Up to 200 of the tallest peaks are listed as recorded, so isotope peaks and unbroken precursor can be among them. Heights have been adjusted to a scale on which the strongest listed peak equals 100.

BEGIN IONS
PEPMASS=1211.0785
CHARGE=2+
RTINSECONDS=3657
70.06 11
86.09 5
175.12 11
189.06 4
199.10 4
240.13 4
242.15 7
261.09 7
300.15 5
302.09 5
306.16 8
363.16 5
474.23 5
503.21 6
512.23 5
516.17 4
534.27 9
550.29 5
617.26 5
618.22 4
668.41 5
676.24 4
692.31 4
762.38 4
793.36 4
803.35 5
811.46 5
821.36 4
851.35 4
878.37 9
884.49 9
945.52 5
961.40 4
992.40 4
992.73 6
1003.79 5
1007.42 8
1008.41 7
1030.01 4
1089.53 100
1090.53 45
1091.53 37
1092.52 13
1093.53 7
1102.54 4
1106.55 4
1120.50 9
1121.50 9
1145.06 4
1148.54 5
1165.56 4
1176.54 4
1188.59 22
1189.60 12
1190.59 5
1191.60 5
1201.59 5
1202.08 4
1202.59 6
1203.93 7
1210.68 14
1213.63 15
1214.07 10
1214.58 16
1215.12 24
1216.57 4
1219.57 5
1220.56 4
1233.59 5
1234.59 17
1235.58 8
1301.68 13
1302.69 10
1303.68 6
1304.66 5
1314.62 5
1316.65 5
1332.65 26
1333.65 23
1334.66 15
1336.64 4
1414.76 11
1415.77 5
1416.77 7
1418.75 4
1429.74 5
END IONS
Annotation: 1089.53: y9 | 1090.53: y9+i | 1091.53: y9+2i | 1332.65: b13 | 1333.65: b13+i | 1188.59: y10 | 1334.66: b13+2i | 1092.52: y9+3i | 1301.68: y11 | 70.06: immonium P | 175.12: y1 | 1414.76: y12 | 1302.69: y11+i | 1120.50: b11 | 1121.50: b11+i | 878.37: b9 | 534.27: y4 | 1007.42: b10 | 306.16: y2 | 1416.77: y12+2i | 242.15: b3 | 261.09: int(ME) | 1202.59: parent-NH3(2+) | 1233.59: b12 | 1415.77: y12+i | 1304.66: a13 | 617.26: b6 | 1314.62: b13-H2O | 86.09: immonium L/I | 803.35: b8-H2O | 300.15: int(GEI) | 821.36: b8 | 762.38: y6 | 793.36: a8
Peptide call: LAGMEDGFGEILVPTEEVVEMR (very high, 99%)
Modifications: none
Formula: C105H169N25O36S2
Theoretical neutral mass: 2420.1603 Da
Error: -7.4 ppm
Share of listed intensity explained: 59%
Bonds covered: 12 of 21
Organism: Pseudomonas putida
Measured neutral mass: 2420.142 Da
Residues the ladder does not order: L1-G3, M4-D6, G7-F8, P14-E16, E17-V18, V19-E20

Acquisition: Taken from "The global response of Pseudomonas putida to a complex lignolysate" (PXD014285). The sample under study is from Pseudomonas putida KT2440. Conditions of this sample: strain: KT2440; material: cell pellet; time: 10 hours. The peptides result from digestion with trypsin. Analysis was carried out on 6550 iFunnel Q-TOF LC/MS.